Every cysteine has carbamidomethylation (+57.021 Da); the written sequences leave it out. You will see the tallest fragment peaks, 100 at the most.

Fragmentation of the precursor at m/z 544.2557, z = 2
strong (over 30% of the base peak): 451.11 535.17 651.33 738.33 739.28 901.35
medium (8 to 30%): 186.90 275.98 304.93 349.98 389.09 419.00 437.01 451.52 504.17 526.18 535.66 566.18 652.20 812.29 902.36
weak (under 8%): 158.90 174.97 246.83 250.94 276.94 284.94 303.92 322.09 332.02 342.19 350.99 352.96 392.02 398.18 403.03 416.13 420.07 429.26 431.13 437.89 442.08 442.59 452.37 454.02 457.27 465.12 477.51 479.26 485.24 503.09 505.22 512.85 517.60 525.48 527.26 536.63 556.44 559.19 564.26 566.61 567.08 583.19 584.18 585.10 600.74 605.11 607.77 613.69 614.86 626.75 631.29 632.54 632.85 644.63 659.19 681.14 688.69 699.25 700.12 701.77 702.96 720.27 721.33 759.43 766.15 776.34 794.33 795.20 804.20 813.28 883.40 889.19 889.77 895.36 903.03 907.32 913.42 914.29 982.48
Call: DAYSFDLTR
Est. probability: 0.99
Modified residues: none
Calculated monoisotopic mass: 1086.4982 Da
Bond coverage: 7 of 8
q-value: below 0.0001
Stretches of unproven order: D1-A2
Fragment annotation: 158.90: a2 | 186.90: b2 | 275.98: y2 | 332.02: b3-18 | 349.98: b3 | 350.99: b3 M+1 | 389.09: y3 | 419.00: b4-18 | 420.07: b4-18 M+1 | 437.01: b4 | 437.89: b4 M+1 | 451.11: y7^2 | 504.17: y4 | 505.22: y4 M+1 | 535.17: p-18^2 | 566.18: b5-18 | 584.18: b5 | 585.10: b5 M+1 | 651.33: y5 | 652.20: y5 M+1 | 699.25: b6 | 700.12: b6 M+1 | 720.27: y6-18 | 738.33: y6 | 739.28: y6 M+1 | 812.29: b7 | 813.28: b7 M+1 | 883.40: y7-18 | 895.36: b8-18 | 901.35: y7 | 902.36: y7 M+1 | 913.42: b8 | 914.29: b8 M+1

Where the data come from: organism=Rhizobium cf. leguminosarum. The sample: material: whole cell lysate; treatment: sulfoquinovose. The sample was digested using trypsin. The spectra come from LTQ Orbitrap Elite, and fragmentation was by CID. Low-resolution MS/MS; allow 0.5 m/z on fragment masses.